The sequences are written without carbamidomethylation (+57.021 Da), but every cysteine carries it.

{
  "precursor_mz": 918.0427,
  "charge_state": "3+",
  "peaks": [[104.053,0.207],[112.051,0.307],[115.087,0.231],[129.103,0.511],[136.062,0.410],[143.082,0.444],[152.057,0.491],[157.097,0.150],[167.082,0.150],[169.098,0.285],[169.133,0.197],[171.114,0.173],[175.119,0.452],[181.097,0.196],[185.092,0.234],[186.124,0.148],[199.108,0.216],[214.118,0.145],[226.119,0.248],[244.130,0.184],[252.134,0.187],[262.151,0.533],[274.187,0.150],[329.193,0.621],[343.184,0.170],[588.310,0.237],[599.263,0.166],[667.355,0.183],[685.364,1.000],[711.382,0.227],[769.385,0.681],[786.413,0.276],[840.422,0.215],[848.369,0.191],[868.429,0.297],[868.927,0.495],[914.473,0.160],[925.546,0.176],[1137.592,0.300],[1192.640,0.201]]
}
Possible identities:
- AAAPSWGHEAT[+79.9663]PNADS[+79.9663]DGATPSATPGR (prob. 40%)
- AAAPS[+79.9663]WGHEAT[+79.9663]PNADSDGATPSATPGR (prob. 35%)
- AAAPS[+79.9663]WGHEATPNADS[+79.9663]DGATPSATPGR (prob. 10%)
The fragments leave the site open.
What each peak is (top candidate): y7+ (685.36), y8-NH3+ (769.39), y3+ (329.19), y1+ (175.12), b2+ (143.08), int(AP) (169.10), y8+ (786.41), y6+ (588.31), int(PS) (185.09), a2+ (115.09), int(TP) (199.11), y9-NH3+ (840.42), int(TP-H2O) (181.10), y7-H2O+ (667.36), int(TP-CO) (171.11), y7++ (343.18), y10+ (914.47), int(PS-H2O) (167.08), int(PS-CO) (157.10), a3+ (186.12), b3+ (214.12)

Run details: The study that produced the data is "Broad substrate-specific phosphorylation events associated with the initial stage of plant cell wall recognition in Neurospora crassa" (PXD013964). The biological material was derived from Neurospora crassa. Sample details: strain: FGSC 2489; genotype: wild type; medium: Vogel's salts, pre-grown on 2% sucrose; treatment: D-glucose; dose: 2 mM; time: 2 minute; extract: IMAC phosphopeptide enrichment. Digestion of the proteins employed trypsin. Measurements were performed with Q Exactive as the instrument.